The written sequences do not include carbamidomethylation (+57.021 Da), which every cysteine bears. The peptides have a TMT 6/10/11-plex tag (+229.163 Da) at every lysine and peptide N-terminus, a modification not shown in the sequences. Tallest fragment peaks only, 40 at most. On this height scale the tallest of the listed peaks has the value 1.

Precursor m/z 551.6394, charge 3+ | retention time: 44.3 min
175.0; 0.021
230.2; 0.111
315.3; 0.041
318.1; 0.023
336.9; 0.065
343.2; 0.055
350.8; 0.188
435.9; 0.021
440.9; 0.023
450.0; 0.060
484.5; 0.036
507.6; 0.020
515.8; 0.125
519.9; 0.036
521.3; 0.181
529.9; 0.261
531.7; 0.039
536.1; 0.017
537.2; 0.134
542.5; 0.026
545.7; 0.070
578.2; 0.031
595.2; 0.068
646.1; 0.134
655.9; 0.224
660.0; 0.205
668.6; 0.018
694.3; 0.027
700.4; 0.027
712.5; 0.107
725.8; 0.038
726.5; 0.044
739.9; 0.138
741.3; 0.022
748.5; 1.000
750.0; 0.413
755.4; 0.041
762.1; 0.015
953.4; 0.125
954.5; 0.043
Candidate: IKPTCPYCR, 99%
Mods: only the fixed ones | Formula: C67[13C]8H123N17[15N]2O18S2 | Calculated mass: 1651.8944 Da | Backbone bonds with an ion: 6 of 8 | Protein match: Glutaredoxin-1 (GLRX, P35754) | Location: 19-27 | Taxon: Homo sapiens | Observed mass: 1651.896 Da | Residues whose order the peaks leave open: P3-T4, P6-Y7
Ions assigned:
y1: 175.0
y4: 595.2
y5: 755.4
y7: 953.4
y8++: 655.9
b1: 343.2
b2: 700.4
b2++: 350.8
b4++: 450.0
b5++: 529.9
b7++: 660.0
b8++: 739.9
y2-NH3: 318.1
b4-H2O++: 440.9
a1: 315.3
precursor-H2O+++: 545.7
y7 iso1: 954.5

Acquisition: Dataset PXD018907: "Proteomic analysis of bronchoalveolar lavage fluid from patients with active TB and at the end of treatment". Source organism: Homo sapiens. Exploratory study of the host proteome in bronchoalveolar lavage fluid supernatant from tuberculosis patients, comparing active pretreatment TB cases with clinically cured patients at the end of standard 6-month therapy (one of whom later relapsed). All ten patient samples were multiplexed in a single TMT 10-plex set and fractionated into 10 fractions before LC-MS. Experimental condition: material: bronchoalveolar lavage fluid supernatant; mixed groups: active TB pretreatment and end of treatment in one TMT set; extract: albumin and IgG depleted, C18 StageTip fractionated peptides; fraction: fraction 8. The peptides result from digestion with trypsin. Fragmentation was carried out by CID, with Orbitrap Fusion Lumos as the instrument. Fragment masses are of low resolution, good to about 0.5 m/z.